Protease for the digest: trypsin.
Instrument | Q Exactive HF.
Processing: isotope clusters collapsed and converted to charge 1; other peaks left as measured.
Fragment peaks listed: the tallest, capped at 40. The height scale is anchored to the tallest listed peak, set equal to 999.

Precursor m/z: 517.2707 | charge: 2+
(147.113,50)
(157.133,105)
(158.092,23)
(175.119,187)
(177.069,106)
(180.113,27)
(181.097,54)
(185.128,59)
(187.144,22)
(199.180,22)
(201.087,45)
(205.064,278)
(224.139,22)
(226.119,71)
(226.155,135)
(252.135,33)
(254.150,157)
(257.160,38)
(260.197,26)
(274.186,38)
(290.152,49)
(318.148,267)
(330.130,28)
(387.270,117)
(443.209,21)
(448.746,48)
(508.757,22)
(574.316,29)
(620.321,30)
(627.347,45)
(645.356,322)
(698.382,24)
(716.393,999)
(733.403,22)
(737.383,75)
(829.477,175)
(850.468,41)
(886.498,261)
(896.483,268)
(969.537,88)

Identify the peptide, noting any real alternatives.
M[Oxidation]VAAANEIAK
Posterior probability: 98%
Close rivals: n/a

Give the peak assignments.
147.113 -> y1+, 157.133 -> int. IA-CO, 185.128 -> int. IA, 254.150 -> b3-CH4SO+, 290.152 -> a3+, 318.148 -> b3+, 508.757 -> precursor-NH3++, 574.316 -> y5+, 627.347 -> y6-H2O+, 645.356 -> y6+, 698.382 -> y7-H2O+, 716.393 -> y7+, 886.498 -> y9+

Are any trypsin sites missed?
No.

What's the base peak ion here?
You are looking at y7+ at m/z 716.393, which corresponds to the last 7 residues (AANEIAK), charge 1+.

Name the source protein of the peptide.
MAP7 domain-containing protein 3 (MAP7D3, Q8IWC1), residues 23 to 32.